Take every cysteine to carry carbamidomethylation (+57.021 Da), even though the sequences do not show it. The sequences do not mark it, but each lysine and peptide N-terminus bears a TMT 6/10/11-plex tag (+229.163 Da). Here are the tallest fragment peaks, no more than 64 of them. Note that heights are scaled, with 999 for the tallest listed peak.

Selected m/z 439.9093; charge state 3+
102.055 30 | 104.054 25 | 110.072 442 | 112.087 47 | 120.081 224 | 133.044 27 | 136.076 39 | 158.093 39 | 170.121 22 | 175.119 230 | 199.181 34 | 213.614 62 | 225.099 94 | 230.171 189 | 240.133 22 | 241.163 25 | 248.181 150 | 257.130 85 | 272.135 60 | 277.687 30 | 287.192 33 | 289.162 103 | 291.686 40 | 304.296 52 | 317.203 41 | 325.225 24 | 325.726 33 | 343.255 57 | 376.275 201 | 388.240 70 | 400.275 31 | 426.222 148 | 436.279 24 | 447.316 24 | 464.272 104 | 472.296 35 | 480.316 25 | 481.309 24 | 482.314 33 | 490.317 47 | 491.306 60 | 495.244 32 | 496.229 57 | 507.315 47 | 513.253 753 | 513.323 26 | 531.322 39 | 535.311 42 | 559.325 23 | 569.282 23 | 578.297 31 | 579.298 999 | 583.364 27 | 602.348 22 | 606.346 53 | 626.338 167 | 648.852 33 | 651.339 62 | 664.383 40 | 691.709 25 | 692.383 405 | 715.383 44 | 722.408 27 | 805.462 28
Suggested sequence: SFDLISHNR
P(correct): 0.99
Mods: only the fixed ones
Calculated mass: 1316.7040 Da
Error: +1.6 ppm
Share of listed intensity explained: 72%
Bond coverage: 8 of 8
Stretches of unproven order: none
Ions assigned:
110.072	imm. H
112.087	imm. R-NH3
120.081	imm. F
158.093	y1-NH3
175.119	y1
213.614	y3 2+
225.099	int SH
230.171	intact tag
257.130	y4 2+
272.135	y2-NH3
289.162	y2
317.203	b1
426.222	y3
436.279	a2
464.272	b2
495.244	y4-H2O
496.229	y4-NH3
513.253	y4
579.298	b3
626.338	y5
664.383	a4
692.383	b4
805.462	b5

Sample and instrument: Biological source: Rattus norvegicus. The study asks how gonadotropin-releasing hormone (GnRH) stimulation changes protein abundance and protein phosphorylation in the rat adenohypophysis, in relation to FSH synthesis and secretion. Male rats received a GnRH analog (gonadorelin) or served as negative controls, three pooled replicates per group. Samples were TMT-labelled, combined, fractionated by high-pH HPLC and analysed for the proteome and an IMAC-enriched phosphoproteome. Sample details: material: adenohypophysis; multiplexed conditions: negative control and GnRH (gonadorelin) treated. Proteolysis was carried out with trypsin. Acquisition: HCD on Q Exactive HF.